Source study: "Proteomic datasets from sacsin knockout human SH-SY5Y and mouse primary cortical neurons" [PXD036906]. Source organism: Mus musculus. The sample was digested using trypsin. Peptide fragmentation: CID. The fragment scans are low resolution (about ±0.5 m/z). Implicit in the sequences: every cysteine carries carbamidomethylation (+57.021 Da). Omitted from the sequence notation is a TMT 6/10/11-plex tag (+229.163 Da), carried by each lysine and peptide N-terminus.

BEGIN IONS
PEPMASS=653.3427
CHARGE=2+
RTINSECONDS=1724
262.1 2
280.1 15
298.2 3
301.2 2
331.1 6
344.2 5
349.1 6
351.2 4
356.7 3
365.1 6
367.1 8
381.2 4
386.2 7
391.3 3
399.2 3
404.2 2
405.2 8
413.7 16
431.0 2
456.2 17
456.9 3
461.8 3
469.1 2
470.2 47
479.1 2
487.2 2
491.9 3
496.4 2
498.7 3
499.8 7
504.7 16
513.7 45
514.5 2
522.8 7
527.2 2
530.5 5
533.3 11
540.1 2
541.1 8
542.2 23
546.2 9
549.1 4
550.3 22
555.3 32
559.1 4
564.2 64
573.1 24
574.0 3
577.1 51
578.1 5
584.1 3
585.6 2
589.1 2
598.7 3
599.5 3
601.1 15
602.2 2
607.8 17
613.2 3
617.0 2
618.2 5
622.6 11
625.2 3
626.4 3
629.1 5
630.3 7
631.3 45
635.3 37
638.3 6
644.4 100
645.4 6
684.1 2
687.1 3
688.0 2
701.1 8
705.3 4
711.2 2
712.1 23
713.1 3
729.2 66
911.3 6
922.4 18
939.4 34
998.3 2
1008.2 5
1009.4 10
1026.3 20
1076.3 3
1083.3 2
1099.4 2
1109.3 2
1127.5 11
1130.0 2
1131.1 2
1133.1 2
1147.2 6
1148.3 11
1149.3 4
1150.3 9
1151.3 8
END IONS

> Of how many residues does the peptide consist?
A total of 9 residues.

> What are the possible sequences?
{"RTNQPLSTC": 0.99}

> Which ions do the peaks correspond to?
280.1: y2 or y5-H2O++, 367.1: y3, 386.2: b1, 413.7: b5++, 469.1: b2-H2O, 470.2: b6++ or b2-NH3, 487.2: b2, 513.7: b7++, 559.1: y5-H2O, 564.2: b8++, 573.1: a3, 577.1: y5, 578.1: y5 13C, 601.1: b3, 602.2: b3 13C, 644.4: prec-H2O++, 711.2: b4-H2O, 729.2: b4, 922.4: b6-NH3, 939.4: b6, 1009.4: b7-NH3, 1026.3: b7, 1127.5: b8

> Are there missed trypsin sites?
1 in total, after R1.

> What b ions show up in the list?
b1, b2, b3, b4, b5, b6, b7 and b8.

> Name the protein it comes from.
Histidine--tRNA ligase, cytoplasmic (Hars1, Q61035), residues 501 to 509.